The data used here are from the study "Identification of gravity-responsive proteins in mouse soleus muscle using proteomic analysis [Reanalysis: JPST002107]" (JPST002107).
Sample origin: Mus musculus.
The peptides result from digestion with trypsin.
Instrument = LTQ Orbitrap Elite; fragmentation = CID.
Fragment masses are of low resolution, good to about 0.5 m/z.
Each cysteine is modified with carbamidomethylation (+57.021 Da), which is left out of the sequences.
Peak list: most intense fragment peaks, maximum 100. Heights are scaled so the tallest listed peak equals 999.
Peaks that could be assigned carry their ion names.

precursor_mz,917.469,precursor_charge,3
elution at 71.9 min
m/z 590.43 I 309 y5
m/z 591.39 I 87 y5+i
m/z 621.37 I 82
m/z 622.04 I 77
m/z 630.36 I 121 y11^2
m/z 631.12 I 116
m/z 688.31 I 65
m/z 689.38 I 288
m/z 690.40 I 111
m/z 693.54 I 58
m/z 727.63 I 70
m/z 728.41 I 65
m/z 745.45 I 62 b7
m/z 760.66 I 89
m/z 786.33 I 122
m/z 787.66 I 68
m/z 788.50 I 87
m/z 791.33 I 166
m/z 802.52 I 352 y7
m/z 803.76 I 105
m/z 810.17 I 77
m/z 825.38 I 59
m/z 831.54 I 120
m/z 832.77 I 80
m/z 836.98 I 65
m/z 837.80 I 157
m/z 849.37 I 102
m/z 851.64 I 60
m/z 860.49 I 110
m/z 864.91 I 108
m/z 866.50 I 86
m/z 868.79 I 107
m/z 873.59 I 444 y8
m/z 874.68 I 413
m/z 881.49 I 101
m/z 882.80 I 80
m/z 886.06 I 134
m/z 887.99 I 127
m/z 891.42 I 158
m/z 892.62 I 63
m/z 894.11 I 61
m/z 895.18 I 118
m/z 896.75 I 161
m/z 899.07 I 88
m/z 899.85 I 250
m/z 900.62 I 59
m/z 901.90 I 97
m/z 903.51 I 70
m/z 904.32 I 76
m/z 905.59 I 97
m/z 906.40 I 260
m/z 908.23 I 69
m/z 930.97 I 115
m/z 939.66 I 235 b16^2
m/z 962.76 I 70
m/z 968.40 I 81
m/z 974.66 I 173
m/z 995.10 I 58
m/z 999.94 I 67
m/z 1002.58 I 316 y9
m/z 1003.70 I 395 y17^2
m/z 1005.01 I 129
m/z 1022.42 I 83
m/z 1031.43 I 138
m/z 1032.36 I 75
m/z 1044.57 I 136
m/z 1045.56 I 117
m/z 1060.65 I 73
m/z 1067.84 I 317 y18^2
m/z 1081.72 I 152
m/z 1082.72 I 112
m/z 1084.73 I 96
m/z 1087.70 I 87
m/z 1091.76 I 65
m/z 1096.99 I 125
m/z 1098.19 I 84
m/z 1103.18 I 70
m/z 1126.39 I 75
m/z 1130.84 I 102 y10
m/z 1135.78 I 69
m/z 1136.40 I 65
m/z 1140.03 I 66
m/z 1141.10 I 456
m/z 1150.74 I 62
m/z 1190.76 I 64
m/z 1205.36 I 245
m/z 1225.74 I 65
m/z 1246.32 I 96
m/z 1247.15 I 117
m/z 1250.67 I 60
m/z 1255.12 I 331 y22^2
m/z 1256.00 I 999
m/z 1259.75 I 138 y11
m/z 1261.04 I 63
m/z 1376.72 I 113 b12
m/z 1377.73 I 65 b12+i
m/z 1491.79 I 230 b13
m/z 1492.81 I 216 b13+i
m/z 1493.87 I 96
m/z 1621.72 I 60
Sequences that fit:
- LQTESGEFSRQLDEKEALVSQLSR - 0.99
Theoretical neutral mass: 2749.3883 Da | Matched intensity: 28% | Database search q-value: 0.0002 | From protein: Myosin-2 (Myh2, G3UW82)